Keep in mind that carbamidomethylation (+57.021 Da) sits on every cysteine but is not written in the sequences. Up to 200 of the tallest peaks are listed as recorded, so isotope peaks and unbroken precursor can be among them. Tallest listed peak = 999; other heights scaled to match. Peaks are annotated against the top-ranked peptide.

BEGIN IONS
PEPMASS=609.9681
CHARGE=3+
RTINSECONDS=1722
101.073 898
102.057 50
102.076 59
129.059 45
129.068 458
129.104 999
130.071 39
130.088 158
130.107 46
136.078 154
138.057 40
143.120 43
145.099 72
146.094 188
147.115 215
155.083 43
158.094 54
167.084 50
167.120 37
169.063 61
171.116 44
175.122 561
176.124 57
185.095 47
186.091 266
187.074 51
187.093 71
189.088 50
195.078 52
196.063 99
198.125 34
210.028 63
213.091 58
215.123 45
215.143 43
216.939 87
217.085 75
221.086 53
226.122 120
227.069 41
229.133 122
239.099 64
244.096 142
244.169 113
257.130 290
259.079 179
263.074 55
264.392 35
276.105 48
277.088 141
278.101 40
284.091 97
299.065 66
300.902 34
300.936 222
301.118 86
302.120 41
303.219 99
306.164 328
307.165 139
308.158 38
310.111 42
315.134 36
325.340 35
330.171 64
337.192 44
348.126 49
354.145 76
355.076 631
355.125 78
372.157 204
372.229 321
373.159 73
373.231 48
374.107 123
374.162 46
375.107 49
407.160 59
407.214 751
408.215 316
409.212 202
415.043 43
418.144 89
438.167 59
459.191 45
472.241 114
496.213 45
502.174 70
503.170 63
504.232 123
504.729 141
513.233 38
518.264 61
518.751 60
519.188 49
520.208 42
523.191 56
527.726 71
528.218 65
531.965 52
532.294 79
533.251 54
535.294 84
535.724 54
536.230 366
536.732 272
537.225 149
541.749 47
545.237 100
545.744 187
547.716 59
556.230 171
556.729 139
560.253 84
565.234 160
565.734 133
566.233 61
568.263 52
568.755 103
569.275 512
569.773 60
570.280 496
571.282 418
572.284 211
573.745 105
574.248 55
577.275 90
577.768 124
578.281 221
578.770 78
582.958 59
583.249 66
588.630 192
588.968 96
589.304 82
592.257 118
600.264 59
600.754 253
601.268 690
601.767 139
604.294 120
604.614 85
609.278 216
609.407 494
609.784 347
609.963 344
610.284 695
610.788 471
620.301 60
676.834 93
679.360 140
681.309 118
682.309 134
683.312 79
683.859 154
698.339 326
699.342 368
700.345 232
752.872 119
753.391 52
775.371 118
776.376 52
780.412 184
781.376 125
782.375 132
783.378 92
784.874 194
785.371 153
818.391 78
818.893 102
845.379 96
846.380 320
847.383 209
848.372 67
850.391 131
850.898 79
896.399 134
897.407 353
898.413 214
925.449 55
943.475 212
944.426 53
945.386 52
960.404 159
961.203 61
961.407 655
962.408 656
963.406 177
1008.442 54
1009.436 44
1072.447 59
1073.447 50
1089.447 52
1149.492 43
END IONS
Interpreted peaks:
101.073	Q immonium
102.057	E immonium
102.076	Q immonium iso1
129.104	y1-H2O
130.088	y1-NH3
130.107	y1-H2O iso1
136.078	Y immonium
147.115	y1
372.229	y3
373.231	y3 iso1
459.191	b4-NH3
518.264	y4-NH3
518.751	y8-NH3²⁺
535.294	y4
583.249	b10²⁺
588.630	parent-CH4SO³⁺
588.968	parent-CH4SO³⁺ iso1
589.304	parent-CH4SO³⁺ iso2
604.294	parent-NH3³⁺
609.963	parent³⁺
620.301	y10²⁺
676.834	y11²⁺
752.872	y13-CH4SO²⁺
775.371	b7
776.376	b7 iso1
784.874	y13²⁺
785.371	y13²⁺ iso1
818.391	y14-CH4SO²⁺
818.893	y14-CH4SO²⁺ iso1
850.391	y14²⁺
850.898	y14²⁺ iso1
925.449	y7
Call: KMSELADQM[+15.9949]DKYPQK
Posterior probability: 0.90
Not ruled out: -
Theoretical neutral mass: 1826.8543 Da
Explained intensity: 18%
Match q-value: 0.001
Another precursor seems to contribute: AGQDM[+15.9949]QYTMR, charge 2, m/z 608.77; its peaks: b2 129.068, y1 175.122, y2 306.164, b4 372.157, b5 519.188, y4 570.280, y5 698.339, y7 960.404

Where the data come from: The sample: material: bacterial cells; medium: meat simulation medium; time: exponential growth phase. enzyme=trypsin. The peptide ions were fragmented by HCD; the mass spectrometer was Q Exactive HF-X.